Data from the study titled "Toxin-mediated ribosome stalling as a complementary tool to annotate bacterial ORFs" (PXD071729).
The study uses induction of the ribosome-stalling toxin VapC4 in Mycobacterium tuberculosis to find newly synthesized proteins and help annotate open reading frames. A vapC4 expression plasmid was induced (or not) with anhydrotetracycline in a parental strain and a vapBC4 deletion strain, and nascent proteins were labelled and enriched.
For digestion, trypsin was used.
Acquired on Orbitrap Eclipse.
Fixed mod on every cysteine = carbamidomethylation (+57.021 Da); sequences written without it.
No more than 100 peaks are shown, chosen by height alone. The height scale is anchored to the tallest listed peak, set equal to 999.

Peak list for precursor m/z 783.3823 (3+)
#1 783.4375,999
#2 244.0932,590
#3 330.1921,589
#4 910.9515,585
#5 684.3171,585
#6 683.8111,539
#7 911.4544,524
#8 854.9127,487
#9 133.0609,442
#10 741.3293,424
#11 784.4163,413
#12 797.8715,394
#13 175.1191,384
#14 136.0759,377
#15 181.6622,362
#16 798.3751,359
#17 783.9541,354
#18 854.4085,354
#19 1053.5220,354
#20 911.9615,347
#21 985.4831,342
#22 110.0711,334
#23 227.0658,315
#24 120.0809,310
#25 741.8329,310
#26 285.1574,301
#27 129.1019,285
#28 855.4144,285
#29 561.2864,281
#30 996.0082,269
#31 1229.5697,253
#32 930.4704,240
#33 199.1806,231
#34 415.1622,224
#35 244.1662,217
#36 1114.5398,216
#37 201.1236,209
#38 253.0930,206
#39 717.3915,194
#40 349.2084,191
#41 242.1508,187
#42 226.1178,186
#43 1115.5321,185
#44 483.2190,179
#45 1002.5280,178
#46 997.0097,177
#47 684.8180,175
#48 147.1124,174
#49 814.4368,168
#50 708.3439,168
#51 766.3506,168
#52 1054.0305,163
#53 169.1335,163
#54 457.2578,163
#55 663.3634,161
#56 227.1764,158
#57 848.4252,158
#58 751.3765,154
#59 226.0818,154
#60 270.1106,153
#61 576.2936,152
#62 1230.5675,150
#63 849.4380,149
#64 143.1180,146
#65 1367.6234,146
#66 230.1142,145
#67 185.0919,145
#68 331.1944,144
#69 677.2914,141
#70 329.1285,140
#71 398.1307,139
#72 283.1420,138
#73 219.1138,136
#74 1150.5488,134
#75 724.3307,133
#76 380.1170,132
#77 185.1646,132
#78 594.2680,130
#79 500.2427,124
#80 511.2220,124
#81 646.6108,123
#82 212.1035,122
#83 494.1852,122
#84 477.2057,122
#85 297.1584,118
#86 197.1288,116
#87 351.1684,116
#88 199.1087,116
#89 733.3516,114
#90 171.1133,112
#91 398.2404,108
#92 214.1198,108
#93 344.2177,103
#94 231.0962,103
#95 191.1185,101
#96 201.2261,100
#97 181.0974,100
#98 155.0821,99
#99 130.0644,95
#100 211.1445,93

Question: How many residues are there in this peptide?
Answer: Peptide length = 20 residues.

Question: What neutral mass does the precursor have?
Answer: First m/z − 1.00728, then × 3: 2347.125 Da.

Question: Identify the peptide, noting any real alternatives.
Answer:
- DQNGLLILDHDEHMRPDTTK | confident, 99%

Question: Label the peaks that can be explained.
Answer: y1 147.1124 | y3 349.2084 | y5 561.2864 | y6 717.3915 | y7 848.4252 | y8 985.4831 | y9 1114.5398 | y10 1229.5697 | y11^2+ 683.8111 | y12^2+ 741.3293 | y13^2+ 797.8715 | y14^2+ 854.4085 | y15^2+ 910.9515 | y17^2+ 996.0082 | b2 244.0932 | b4 415.1622 | y1-H2O 129.1019 | b2-H2O 226.0818 | b2-NH3 227.0658 | b4-NH3 398.1307 | b5-NH3 511.2220 | NGL internal 285.1574 | NGLL internal 398.2404 | imm H 110.0711 | y11^2+ M+1 684.3171 | y11^2+ M+2 684.8180 | y12^2+ M+1 741.8329 | y13^2+ M+1 798.3751 | y14^2+ M+1 854.9127 | y14^2+ M+2 855.4144 | y15^2+ M+1 911.4544 | y15^2+ M+2 911.9615 | y10 M+1 1230.5675

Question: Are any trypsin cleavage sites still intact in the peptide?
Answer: Missed sites: 0.

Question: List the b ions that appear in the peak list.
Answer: b2 and b4.